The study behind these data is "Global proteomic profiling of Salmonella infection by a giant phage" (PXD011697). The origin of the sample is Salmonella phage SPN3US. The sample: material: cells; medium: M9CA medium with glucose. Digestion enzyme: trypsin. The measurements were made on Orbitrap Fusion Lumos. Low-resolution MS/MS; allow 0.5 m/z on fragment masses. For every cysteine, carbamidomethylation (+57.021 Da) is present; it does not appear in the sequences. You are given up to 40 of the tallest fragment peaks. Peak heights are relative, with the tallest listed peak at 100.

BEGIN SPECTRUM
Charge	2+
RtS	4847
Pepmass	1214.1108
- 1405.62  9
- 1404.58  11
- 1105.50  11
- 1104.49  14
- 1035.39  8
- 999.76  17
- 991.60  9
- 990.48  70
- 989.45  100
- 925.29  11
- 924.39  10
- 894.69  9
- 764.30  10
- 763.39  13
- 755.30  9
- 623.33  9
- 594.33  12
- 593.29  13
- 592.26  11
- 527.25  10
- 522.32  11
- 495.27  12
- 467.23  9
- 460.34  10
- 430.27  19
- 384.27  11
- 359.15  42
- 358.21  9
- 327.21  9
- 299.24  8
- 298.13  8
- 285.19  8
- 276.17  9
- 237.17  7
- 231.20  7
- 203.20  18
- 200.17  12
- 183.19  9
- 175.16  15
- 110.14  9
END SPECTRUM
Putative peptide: MVQAPIFHVNADDPEAVAFVTR (99%)
Mods: none
Elemental formula: C109H167N29O32S
Calculated mass: 2426.2053 Da
Ion assignments: 989.45 [y(9)+]; 990.48 [y(9)+ isotope]; 359.15 [b(3)+]; 430.27 [b(4)+]; 203.20 [a(2)+]; 999.76 [y(18)++]; 175.16 [y(1)+]; 1104.49 [y(10)+]; 763.39 [y(7)+]; 593.29 [y(5)+]; 1404.58 [y(13)+]; 522.32 [y(4)+]; 1105.50 [y(10)+ isotope]; 527.25 [b(5)+]; 924.39 [b(8)+]; 894.69 [y(16)++]; 1405.62 [y(13)+ isotope]; 276.17 [y(2)+]; 358.21 [y(3)-NH3+]; 623.33 [b(6)-NH3+]; 110.14 [imm(H)]; 231.20 [b(2)+]